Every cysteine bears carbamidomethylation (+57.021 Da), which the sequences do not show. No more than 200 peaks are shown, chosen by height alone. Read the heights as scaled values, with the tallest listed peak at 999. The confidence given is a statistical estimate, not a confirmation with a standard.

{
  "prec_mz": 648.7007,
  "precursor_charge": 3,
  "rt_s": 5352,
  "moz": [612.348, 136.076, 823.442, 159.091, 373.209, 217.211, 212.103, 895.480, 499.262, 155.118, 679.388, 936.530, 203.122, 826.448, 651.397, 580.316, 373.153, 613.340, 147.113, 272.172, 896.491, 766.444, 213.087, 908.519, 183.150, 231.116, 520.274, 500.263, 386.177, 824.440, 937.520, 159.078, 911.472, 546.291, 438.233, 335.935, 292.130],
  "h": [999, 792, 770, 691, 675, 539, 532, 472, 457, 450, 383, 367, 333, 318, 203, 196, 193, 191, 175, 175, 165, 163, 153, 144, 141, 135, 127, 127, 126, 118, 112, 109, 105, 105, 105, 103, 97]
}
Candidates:
#1 RNDLIPNLLETVKGYAK (0.99)
PTMs: none
Monoisotopic mass: 1943.0840 Da
Precursor mass error: -1.9 ppm
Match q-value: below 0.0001
From protein: LemA family protein (lemA, Q93D94)
Protein positions: 45-61
Marked peaks: 136.076 [immonium Y] | 147.113 [y1] | 212.103 [PN internal] | 292.130 [GYA internal] | 386.177 [b3] | 438.233 [y4] | 499.262 [b4] | 500.263 [b4 iso1] | 612.348 [b5] | 766.444 [y7] | 823.442 [b7] | 824.440 [b7 iso1] | 895.480 [y8] | 896.491 [y8 iso1] | 936.530 [b8]

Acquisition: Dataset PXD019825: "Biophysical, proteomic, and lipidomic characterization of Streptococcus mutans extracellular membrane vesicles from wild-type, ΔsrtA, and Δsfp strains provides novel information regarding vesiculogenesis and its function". The sample originates from Streptococcus mutans serotype C. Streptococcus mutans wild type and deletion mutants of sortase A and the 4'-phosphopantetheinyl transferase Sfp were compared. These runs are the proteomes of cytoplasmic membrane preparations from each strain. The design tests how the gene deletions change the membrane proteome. Sample conditions: material: cytoplasmic membrane; medium: Terleckyj defined medium; genotype: sfp deletion. Proteolysis was carried out with trypsin. The peptides were measured on Q Exactive HF.